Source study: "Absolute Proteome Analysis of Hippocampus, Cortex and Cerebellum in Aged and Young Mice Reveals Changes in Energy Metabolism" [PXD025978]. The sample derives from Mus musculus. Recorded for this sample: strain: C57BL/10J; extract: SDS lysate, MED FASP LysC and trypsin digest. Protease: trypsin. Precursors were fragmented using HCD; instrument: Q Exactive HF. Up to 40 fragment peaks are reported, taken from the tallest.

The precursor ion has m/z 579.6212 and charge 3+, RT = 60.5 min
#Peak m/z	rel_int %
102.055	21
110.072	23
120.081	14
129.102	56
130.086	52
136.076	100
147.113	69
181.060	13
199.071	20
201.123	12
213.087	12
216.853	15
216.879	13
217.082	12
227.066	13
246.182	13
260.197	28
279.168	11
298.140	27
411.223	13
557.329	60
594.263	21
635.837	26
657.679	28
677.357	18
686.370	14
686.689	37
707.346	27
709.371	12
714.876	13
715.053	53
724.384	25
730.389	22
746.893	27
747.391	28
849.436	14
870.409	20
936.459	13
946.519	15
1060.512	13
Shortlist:
* EDPNRLYYEPAELK - 0.90
Monoisotopic mass: 1735.8417 Da | Precursor error: +0.0 ppm | Matched intensity: 61% | Bonds covered: 6 of 13 | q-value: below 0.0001 | Source protein: Phosphorylase b kinase regulatory subunit alpha, skeletal muscle isoform (Phka1, P18826) | Protein positions: 306-319 | Measured neutral mass: 1735.842 Da
Peaks accounted for: 102.055 = a1; 129.102 = y1-H2O; 130.086 = y1-NH3; 136.076 = imm. Y; 147.113 = y1; 213.087 = int. DP; 217.082 = a2; 227.066 = b2-H2O; 260.197 = y2; 279.168 = y5++; 298.140 = int. EPA; 411.223 = int. PAEL; 557.329 = y5; 594.263 = b5-H2O; 686.370 = y6; 707.346 = b6-H2O; 746.893 = y12++; 747.391 = y12++ isotope; 849.436 = y7; 870.409 = b7-H2O